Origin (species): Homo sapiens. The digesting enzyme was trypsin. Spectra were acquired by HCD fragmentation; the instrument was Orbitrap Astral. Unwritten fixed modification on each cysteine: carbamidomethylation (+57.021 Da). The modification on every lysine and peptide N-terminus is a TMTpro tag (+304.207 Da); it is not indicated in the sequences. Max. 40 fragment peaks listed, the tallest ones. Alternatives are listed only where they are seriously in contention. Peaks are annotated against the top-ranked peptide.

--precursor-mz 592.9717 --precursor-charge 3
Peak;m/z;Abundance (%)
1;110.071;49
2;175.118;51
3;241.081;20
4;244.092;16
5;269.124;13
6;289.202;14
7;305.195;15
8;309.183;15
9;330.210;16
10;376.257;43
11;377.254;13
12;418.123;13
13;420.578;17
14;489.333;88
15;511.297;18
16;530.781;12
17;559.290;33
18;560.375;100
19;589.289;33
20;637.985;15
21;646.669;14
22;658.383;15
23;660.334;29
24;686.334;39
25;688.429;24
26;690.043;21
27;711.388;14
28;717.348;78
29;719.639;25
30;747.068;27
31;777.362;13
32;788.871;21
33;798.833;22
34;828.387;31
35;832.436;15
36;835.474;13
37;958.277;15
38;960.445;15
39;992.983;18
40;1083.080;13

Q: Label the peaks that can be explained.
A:
175.118: y1
589.289: y5
660.334: y6
717.348: y7
960.445: y9
376.257: b1
489.333: b2
560.375: b3
688.429: b4
828.387: y8-NH3
244.092: int. DQ

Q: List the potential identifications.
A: ALAQEDQGAGEVER, 0.99

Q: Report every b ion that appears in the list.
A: b1, b2, b3 and b4.